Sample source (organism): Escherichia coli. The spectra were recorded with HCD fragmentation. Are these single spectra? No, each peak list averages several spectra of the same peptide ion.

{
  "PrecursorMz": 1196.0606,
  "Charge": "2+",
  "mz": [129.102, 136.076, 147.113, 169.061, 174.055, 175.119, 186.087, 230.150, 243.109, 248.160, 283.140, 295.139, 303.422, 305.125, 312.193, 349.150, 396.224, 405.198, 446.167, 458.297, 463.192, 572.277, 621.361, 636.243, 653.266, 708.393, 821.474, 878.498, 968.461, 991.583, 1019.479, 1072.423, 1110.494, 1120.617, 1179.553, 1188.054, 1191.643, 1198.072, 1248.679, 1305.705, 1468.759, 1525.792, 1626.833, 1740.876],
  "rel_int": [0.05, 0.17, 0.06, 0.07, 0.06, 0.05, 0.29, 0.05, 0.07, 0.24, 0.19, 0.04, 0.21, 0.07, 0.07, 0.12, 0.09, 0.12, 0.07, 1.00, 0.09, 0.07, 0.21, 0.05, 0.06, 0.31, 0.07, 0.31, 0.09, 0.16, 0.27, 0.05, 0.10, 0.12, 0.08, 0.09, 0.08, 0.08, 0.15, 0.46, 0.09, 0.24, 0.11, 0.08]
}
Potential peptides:
1. GQYN(+0.98)WN(+0.98)TGYGGAELGLSYPITK | near certain
PTMs: deamidation on N4 and deamidation on N6 | Intensity explained: 68% | Bonds covered: 16 of 21 | Order not fixed by the main ion series: G1-Q2, N4-N6, G11-A12, P19-I20
Identified fragments: 458.297 y4, 1305.705 y13, 708.393 y6, 878.498 y8, 186.087 b2, 248.160 y2, 1525.792 y15, 621.361 y5, 136.076 immonium Y, 991.583 y9, 1248.679 y12, 1120.617 y10, 349.150 b3, 1626.833 y16, 1468.759 y14, 821.474 y7, 312.193 PIT internal, 446.167 b4-H2O, 169.061 b2-NH3, 147.113 y1, 129.102 y1-H2O, 230.150 y2-H2O